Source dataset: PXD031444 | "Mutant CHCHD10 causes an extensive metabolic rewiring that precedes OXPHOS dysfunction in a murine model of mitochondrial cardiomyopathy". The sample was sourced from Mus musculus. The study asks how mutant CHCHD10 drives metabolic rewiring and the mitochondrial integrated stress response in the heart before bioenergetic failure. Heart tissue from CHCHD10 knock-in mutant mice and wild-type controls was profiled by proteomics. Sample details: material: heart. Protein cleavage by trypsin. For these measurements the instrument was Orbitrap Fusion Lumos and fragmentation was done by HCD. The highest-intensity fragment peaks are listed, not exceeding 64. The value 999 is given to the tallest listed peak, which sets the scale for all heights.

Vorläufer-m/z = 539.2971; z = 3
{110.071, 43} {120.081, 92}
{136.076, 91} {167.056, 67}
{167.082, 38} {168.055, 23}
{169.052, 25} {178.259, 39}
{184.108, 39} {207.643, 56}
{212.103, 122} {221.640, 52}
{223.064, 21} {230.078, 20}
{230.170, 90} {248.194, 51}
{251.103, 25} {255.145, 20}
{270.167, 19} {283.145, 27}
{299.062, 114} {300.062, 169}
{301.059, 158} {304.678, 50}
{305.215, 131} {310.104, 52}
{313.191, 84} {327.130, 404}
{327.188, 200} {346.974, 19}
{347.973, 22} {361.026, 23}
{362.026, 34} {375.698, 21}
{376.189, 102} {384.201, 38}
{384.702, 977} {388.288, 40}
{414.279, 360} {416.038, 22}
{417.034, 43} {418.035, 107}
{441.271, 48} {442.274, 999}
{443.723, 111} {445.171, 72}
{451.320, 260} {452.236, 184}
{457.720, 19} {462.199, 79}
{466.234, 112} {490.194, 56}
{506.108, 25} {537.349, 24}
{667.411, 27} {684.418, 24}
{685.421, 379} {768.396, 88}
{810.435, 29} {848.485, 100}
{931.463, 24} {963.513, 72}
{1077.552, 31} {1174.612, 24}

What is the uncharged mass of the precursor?
1614.869 Da [(m/z − 1.00728) × 3].

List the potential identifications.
{"[TMTpro]-HPNDYFSK[TMTpro]": "99%"}

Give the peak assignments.
110.07: imm(H)
120.08: imm(F)
136.08: imm(Y)
184.11: internal PN-CO
212.10: internal PN
221.64: b(1)^2
230.08: internal ND
270.17: b(2)^2
305.22: whole tag
327.13: internal PND
327.19: b(3)^2
375.70: b(4)-H2O^2
376.19: b(4)-NH3^2
384.70: b(4)^2
414.28: a(1)
442.27: b(1)
451.32: y(1)
457.72: b(5)-NH3^2
466.23: b(5)^2
490.19: internal PNDY
667.41: y(3)-H2O
685.42: y(3)
768.40: b(4)
848.49: y(4)
931.46: b(5)
963.51: y(5)
1077.55: y(6)
1174.61: y(7)

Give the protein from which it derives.
[Pyruvate dehydrogenase [acetyl-transferring]]-phosphatase 1, mitochondrial (Pdp1, Q3UV70), residues 195 to 202.

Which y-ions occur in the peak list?
y1, y3, y4, y5, y6 and y7.

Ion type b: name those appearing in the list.
b1, b2, b3, b4 and b5.

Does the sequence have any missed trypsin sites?
None were missed.